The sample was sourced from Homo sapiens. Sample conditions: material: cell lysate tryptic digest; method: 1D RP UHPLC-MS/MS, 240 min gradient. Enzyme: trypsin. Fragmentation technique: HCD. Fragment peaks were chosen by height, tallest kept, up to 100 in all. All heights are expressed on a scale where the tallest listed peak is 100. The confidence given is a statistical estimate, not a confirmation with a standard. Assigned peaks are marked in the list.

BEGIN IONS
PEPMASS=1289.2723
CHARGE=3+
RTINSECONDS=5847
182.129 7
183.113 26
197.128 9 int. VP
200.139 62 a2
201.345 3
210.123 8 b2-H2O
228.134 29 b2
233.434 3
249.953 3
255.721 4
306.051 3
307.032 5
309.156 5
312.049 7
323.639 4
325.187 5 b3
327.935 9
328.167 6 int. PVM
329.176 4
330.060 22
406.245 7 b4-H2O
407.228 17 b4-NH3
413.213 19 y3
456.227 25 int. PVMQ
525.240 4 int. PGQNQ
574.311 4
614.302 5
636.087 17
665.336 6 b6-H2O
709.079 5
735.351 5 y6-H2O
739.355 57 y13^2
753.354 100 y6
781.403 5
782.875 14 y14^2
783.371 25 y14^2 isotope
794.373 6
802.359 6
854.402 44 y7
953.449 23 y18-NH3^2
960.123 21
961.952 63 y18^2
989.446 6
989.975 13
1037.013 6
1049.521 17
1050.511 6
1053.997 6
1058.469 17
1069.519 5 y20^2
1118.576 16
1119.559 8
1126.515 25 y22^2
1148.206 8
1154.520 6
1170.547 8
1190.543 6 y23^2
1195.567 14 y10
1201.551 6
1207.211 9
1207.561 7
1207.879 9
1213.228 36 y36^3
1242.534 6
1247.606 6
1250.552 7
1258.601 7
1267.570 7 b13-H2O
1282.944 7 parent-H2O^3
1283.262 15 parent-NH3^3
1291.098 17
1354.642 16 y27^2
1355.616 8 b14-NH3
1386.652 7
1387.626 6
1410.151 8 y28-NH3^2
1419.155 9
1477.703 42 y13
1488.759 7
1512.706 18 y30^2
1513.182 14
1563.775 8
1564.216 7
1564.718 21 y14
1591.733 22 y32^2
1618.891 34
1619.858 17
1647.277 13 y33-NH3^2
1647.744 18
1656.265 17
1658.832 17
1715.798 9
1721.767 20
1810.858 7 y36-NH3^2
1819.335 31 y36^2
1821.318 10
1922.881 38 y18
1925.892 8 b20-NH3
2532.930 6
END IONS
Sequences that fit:
1. QVPVMQGTGMQGASIQGGSQPGGFSPGQNQVTPQDHEK picked at isotope +1	35%
2. QVPVMQGTGMQ(deam)GASIQGGSQPGGFSPGQNQVTPQDHEK	30%
3. QVPVMQGTGMQGASIQ(deam)GGSQPGGFSPGQNQVTPQDHEK	20%
4. QVPVMQ(deam)GTGMQGASIQGGSQPGGFSPGQNQVTPQDHEK	5%
Protein match: Cleavage stimulation factor subunit 2 (CSTF2, P33240)
Position in protein: 500-537
Observed mass: 3864.795 Da (M+1 peak)